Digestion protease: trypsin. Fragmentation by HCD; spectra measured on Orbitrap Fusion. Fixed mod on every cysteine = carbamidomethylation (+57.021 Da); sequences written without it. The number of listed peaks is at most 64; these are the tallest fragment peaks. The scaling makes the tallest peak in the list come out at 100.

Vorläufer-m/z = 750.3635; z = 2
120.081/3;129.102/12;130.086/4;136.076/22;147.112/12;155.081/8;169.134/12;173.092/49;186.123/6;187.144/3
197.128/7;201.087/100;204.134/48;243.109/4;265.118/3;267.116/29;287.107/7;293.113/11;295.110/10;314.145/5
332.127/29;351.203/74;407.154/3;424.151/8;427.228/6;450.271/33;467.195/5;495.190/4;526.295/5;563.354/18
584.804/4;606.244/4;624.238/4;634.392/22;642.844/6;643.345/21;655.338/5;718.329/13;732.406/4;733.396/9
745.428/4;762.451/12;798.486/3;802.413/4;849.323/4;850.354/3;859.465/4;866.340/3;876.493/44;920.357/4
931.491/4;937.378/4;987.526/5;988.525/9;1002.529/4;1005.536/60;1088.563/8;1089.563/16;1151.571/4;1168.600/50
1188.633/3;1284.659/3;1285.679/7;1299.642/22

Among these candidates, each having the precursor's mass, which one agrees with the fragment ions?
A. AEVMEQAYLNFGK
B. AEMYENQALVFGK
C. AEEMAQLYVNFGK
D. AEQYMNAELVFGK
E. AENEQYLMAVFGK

B: AEMYENQALVFGK. b and y ions matched to peaks: 5 for A, 18 for B, 5 for C, 8 for D and 6 for E.

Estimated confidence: 99%
What each peak is: b2 at 201.087; y3 at 351.203; y9 at 1005.536; y10 at 1168.600; a2 at 173.092; y2 at 204.134; y8 at 876.493; y4 at 450.271; int. MY-CO at 267.116; b3 at 332.127; imm. Y at 136.076; y6 at 634.392; y11 at 1299.642; y5 at 563.354; y1-H2O at 129.102; y1 at 147.112; y7 at 762.451; int. YE at 293.113; int. MY at 295.110; int. EMY at 424.151; y2-H2O at 186.123; int. NQAL at 427.228; a4 at 467.195; y9-H2O at 987.526; int. NQA at 314.145; y10-NH3 at 1151.571; y10++ at 584.804; y8-NH3 at 859.465; y1-NH3 at 130.086; int. NQ at 243.109; y7-NH3 at 745.428; b4 at 495.190; b8 at 937.378; b5 at 624.238; int. YEN at 407.154; imm. F at 120.081; int. YE-CO at 265.118; b7 at 866.340